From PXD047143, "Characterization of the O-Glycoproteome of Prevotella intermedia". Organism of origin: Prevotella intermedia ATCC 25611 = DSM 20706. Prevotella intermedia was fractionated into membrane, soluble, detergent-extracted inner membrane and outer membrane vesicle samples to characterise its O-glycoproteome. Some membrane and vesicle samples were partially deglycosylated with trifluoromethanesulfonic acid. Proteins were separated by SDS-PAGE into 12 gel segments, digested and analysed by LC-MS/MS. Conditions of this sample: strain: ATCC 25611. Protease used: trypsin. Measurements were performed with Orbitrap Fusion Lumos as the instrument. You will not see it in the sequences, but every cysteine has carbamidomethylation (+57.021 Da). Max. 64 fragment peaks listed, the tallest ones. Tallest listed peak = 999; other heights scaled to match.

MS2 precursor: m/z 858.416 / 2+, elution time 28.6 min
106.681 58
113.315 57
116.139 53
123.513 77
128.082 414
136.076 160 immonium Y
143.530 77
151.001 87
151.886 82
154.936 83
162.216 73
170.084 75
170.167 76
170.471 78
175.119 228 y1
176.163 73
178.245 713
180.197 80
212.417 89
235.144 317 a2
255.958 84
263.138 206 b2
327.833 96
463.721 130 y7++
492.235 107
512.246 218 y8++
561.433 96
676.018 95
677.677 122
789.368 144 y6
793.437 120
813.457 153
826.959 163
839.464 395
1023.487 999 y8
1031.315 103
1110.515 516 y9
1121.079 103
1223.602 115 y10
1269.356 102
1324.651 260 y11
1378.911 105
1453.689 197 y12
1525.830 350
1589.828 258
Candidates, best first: {"VYETLSPHLNEEER": "99%"}
Molecular formula: C74H114N20O27 | Matched intensity: 43% | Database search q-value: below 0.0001 | Residues the ladder does not order: V1-Y2, L9-E13